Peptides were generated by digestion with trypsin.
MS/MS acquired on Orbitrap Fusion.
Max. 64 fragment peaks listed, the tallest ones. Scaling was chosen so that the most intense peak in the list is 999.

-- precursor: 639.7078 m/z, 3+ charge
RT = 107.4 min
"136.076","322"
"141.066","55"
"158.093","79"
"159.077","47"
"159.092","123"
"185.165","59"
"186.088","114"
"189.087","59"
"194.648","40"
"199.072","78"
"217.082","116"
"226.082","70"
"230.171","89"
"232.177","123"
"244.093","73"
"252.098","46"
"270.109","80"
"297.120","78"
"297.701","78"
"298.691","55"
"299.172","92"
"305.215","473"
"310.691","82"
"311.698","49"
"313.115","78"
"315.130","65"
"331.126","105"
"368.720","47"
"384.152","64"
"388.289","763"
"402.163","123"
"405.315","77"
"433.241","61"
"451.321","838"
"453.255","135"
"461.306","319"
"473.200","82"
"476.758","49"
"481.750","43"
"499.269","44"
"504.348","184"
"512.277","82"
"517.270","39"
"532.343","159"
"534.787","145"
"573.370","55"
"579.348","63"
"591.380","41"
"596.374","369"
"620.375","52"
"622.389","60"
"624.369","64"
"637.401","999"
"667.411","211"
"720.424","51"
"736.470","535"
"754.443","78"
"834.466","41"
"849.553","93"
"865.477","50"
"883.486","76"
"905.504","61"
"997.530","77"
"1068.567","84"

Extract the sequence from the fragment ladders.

The precursor at m/z 639.7078, charge 3+, has a neutral mass of 1916.102 Da.

y series read C-terminus first; origin at water plus a proton (19.018):
y1 451.321: +432.303 = K(+304.21)
y2 637.401: +186.080 = W
y3 736.470: +99.069 = V
y4 849.553: +113.083 = L/I
Last y ion to MH+: 1067.56 = a gap, not read here

b ladder as read from the N-terminus, with a proton (1.007) as the base:
b2 596.374: +595.367 = perhaps K(+304.21) + Y (order unknown)
b3 667.411: +71.037 = A
b4 754.443: +87.032 = S
b5 883.486: +129.043 = E
b6 997.530: +114.044 = N
b7 1068.567: +71.037 = A

Result: {595.367}ASENALVWK[TMTpro], incomplete where a mass is shown. Leu and Ile weigh the same, so both are written L.

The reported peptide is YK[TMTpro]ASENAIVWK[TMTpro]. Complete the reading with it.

595.367: YK[TMTpro], 595.365 by calculation
Its calculated mass is 1916.102 Da, and the precursor gives 1916.102.

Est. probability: 99%
Interpreted peaks: 637.401 (y(2)), 451.321 (y(1)), 736.470 (y(3)), 305.215 (intact tag), 596.374 (b(2)), 136.076 (imm. Y), 667.411 (b(3)), 504.348 (internal K[TMTpro]A), 534.787 (b(7)^2+), 402.163 (internal ASEN), 159.092 (imm. W), 217.082 (internal SE), 186.088 (internal NA), 331.126 (internal SEN), 849.553 (y(4)), 299.172 (internal NAI), 1068.567 (b(7)), 310.691 (y(2)-NH3^2+), 158.093 (internal NA-CO), 199.072 (internal SE-H2O), 754.443 (b(4)), 313.115 (internal SEN-H2O), 297.120 (internal ENA-H2O), 997.530 (b(6)), 883.486 (b(5)), 244.093 (internal EN), 226.082 (internal EN-H2O), 315.130 (internal ENA), 579.348 (b(2)-NH3), 433.241 (b(5)-H2O^2+), 189.087 (internal SE-CO), 141.066 (internal AS-H2O), 573.370 (internal K[TMTpro]AS-H2O), 298.691 (b(2)^2+), 620.375 (y(2)-NH3), 720.424 (internal K[TMTpro]ASE), 865.477 (b(5)-H2O), 159.077 (internal AS), 368.720 (b(4)-H2O^2+), 499.269 (b(6)^2+), 591.380 (internal K[TMTpro]AS)